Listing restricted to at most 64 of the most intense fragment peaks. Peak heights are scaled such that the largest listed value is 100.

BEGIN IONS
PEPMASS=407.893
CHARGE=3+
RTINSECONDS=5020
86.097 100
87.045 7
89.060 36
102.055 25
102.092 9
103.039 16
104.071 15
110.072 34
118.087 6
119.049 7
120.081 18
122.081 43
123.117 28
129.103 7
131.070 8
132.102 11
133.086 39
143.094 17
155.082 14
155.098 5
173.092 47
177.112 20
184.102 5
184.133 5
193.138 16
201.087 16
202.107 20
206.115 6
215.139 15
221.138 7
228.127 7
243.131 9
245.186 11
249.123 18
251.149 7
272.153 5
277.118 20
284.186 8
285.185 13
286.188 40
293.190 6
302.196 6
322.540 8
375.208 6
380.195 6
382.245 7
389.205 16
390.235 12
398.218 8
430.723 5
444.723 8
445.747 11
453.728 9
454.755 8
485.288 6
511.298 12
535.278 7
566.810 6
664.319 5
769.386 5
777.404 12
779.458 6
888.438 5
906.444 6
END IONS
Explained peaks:
  132.102 y1 +I
  245.186 y2 +I
  382.245 y3 +H
  779.458 y6 +HFI
  390.235 y6^2
  454.755 y7^2 +E
  511.298 y8^2 +I
  201.087 b2 +AE
  445.747 y7-H2O^2
  566.810 y9-H2O^2
  173.092 a2
  380.195 internal IEH
  398.218 internal HFI
  535.278 internal HFIH
  86.097 L/I immonium
  102.055 E immonium
  110.072 H immonium
  120.081 F immonium
Ranked matches:
1) AEIEHFIHII [70%]
2) AEIEHFIHLI [30%]
The sequence fits with Ile and with Leu.

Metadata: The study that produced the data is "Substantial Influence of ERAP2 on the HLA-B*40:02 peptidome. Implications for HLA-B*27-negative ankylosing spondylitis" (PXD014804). Species: Homo sapiens. Recorded for this sample: strain: HMy2.C1R transfected with HLA-B*40:02; material: B lymphoblastoid cells; extract: HLA class I-bound peptides (W6/32 immunoaffinity, acid elution). Which protease was used? None; the peptides were measured undigested. These are HCD spectra acquired on Q Exactive.